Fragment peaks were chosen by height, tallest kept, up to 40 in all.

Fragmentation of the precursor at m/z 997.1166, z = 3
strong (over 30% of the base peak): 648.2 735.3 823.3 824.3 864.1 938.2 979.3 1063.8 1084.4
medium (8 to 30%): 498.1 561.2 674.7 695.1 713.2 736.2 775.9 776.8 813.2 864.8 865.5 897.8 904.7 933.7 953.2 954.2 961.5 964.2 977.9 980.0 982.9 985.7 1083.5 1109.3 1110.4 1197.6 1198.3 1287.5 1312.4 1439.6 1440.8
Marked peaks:
m/z 561.2: y6
m/z 648.2: y7 +S
m/z 735.3: y8 +S
m/z 864.1: y9 +E
m/z 498.1: y10++ +M
m/z 1109.3: y11 +N
m/z 775.9: y15++
m/z 954.2: y18++ +NNQ
m/z 1084.4: y20++ +PY
m/z 823.3: b5
m/z 1083.5: b7 +PY
m/z 1197.6: b8 +N
m/z 1439.6: b10 +NQ
m/z 813.2: b12++ +GQ
m/z 1063.8: b16++
m/z 1287.5: b21++
m/z 736.2: y8 isotope
m/z 824.3: b5 isotope
m/z 1440.8: b10 isotope
Suggested sequence: [+229.1629]-SYSQQPYNNQGQQQNMESSGSQGGR, 0.90
Molecular formula: C117[13C]4H186N39[15N]O47S
Monoisotopic mass: 2988.3219 Da
Precursor error: +2.0 ppm
Matched intensity: 57%
Organism: Homo sapiens
Precursor neutral mass: 2988.328 Da
Peptide ends: one end was not made by the enzyme

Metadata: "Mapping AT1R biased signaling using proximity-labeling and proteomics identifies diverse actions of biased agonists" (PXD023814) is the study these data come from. Sample organism: Homo sapiens. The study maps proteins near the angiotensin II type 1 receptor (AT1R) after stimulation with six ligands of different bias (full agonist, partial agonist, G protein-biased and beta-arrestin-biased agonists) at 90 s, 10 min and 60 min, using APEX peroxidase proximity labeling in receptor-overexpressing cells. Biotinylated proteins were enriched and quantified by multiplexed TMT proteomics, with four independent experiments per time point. Sample conditions: material: cells (streptavidin-enriched proximity-labeled proteins); genotype: doxycycline-inducible AT1R-APEX overexpression; extract: biotin-streptavidin enrichment; method: TMT multiplexed labeling, Orbitrap. Protein digestion was performed with trypsin. Fragmentation method: CID. Fragments were measured at unit resolution, so match them within 0.5 m/z.